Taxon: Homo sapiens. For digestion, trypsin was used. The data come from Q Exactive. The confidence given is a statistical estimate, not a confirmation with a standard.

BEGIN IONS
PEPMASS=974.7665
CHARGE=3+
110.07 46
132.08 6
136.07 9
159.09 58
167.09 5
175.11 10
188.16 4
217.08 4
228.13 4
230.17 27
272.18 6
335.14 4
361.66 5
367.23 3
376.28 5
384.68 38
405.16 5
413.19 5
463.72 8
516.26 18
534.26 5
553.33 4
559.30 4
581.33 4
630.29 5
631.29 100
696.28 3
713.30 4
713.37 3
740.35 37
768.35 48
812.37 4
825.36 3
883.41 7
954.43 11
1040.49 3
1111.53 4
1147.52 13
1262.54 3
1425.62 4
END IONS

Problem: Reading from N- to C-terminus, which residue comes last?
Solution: R, that is, arginine.

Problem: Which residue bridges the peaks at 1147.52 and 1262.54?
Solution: The interval measures 115.02 and matches aspartate (D), residue mass 115.03.

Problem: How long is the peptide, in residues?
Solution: The peptide is 22 residues long.

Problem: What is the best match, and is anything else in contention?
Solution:
1) (tmt)-GNDDHWIVDTDYDTYAVQYSC(cam)R: almost certain, 99%

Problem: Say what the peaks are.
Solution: immonium H at 110.07, immonium W at 159.09, int. DT at 217.08, int. VQ at 228.13, cleaved tag at 230.17, b5^2 at 384.68, y3-NH3 at 405.16, b3 at 516.26, b7^2 at 534.26, b4 at 631.29, y5-NH3 at 696.28, y5 at 713.30, a5 at 740.35, b5 at 768.35, y6 at 812.37, y7 at 883.41, b6 at 954.43, y9 at 1147.52, y10 at 1262.54, y11 at 1425.62

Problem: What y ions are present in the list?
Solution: y5, y6, y7, y9, y10 and y11.

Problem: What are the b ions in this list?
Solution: b3, b4, b5, b6 and b7.

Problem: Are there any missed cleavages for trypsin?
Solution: Missed cleavages: none.